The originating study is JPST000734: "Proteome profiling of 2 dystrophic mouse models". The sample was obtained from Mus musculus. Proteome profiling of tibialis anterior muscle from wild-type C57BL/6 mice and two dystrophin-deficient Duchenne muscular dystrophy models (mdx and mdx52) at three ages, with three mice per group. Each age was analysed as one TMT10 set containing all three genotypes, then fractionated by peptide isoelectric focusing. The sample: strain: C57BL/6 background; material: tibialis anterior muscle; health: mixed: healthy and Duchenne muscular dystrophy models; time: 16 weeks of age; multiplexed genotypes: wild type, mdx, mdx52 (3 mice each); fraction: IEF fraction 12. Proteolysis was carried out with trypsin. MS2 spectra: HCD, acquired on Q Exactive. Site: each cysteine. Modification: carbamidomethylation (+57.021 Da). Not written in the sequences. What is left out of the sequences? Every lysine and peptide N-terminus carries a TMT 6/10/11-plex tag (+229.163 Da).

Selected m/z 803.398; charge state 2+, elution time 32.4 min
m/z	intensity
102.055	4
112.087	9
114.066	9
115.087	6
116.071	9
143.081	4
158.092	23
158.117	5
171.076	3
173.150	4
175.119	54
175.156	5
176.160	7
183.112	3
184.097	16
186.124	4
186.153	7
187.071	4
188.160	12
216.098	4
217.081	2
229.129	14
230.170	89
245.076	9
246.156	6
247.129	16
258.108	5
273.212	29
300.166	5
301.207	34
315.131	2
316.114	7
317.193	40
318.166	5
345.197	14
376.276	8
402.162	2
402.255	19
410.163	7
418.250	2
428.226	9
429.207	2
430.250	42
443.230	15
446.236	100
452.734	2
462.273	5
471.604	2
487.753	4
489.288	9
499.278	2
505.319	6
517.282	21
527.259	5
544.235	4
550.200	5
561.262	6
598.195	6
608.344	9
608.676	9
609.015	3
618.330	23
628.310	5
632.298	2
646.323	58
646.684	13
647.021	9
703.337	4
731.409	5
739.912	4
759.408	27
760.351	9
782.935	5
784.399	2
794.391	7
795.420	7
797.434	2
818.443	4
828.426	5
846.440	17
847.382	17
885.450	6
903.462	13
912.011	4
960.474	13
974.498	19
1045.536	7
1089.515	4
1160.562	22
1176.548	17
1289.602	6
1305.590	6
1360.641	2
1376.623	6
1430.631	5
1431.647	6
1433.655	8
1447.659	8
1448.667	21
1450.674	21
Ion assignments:
y1 175.119
y2 246.156
y3 317.193
y4 446.236
y5 561.262
y6 632.298
y7 703.337
y8 760.351
y9 847.382
y10 960.474
y11 1089.515
y12 1176.548
y13 1305.590
b1 301.207
b2 430.250
b3 517.282
b4 646.323
b5 759.408
b6 846.440
b7 903.462
b8 974.498
b9 1045.536
b10 1160.562
b11 1289.602
b12 1360.641
y1-NH3 158.092
y2-NH3 229.129
y3-NH3 300.166
y4-H2O 428.226
y4-NH3 429.207
y5-NH3 544.235
b4-H2O 628.310
b6-H2O 828.426
b7-H2O 885.450
a1 273.212
a2 402.255
a3 489.288
a4 618.330
a5 731.409
a6 818.443
p-H2O++ 794.391
int. AA-CO 115.087
int. AA 143.081
int. AD 187.071
int. SGA 216.098
int. Q[Deamidated]S 217.081
int. DE 245.076
int. AAD 258.108
int. GAAD 315.131
int. ADE 316.114
immonium E 102.055
immonium R-NH3 112.087
intact tag 230.170
Candidate: AQ[Deamidated]SELSGAADEAAR
Confidence: confident, 99%
Modified residues: deamidation on Q2; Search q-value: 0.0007; Measured neutral mass: 1604.781 Da; Order taken from the database: none